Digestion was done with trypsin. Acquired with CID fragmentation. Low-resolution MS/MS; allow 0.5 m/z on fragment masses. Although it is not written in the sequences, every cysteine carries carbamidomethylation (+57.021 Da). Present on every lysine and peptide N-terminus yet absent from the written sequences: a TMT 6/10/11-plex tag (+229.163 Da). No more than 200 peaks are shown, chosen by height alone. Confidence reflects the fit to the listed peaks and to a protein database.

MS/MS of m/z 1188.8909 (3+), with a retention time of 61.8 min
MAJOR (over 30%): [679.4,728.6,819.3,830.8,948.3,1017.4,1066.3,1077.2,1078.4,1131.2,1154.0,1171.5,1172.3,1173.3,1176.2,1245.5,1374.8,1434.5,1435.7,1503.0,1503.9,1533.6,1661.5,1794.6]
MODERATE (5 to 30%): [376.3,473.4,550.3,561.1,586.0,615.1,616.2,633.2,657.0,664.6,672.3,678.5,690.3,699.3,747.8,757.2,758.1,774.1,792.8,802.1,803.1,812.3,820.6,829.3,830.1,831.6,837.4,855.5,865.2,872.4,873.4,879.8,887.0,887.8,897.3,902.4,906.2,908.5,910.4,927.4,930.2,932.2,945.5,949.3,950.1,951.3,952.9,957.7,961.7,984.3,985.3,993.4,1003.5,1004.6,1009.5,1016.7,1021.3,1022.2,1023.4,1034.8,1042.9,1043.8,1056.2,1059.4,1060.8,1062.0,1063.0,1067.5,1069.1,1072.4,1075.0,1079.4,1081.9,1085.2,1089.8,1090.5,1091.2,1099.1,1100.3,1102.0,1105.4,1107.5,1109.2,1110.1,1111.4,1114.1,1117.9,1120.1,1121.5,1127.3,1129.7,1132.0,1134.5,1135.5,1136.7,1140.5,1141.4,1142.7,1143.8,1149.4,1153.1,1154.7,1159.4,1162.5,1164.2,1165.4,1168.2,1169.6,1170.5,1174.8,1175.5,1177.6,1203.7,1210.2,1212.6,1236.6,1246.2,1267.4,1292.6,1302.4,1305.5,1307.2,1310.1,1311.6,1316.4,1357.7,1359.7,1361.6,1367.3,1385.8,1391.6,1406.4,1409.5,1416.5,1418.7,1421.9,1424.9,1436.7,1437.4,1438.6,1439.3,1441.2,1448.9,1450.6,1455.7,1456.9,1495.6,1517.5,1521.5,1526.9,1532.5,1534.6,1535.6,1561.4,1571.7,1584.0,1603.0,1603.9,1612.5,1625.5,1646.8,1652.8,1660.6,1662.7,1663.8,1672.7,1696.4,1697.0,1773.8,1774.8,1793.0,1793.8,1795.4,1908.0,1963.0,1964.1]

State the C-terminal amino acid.
Arginine (R)

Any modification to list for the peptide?
Nope.

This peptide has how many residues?
The peptide has 29 residues.

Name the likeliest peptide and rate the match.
{"LEHEVFDAGEVFGIMQVEEVEEEEDEAAR": "99%"}

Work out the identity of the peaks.
- b17++, 1066.3
- y9, 1077.2
- y14, 1661.5
- y7, 819.3
- y12, 1434.5
- b11++, 728.6
- b24++, 1503.0
- y13, 1533.6
- y10, 1176.2
- y8, 948.3
- y6, 690.3
- y11, 1305.5
- y14 isotope, 1662.7
- y13 isotope, 1534.6
- y8 isotope, 949.3
- y20++, 1169.6
- b5, 837.4
- b14++, 887.0
- y5, 561.1
- b11, 1455.7
- b6, 984.3

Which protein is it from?
Tubulin--tyrosine ligase-like protein 12 (TTLL12, Q14166), residues 56 to 84.

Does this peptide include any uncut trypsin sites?
No missed sites.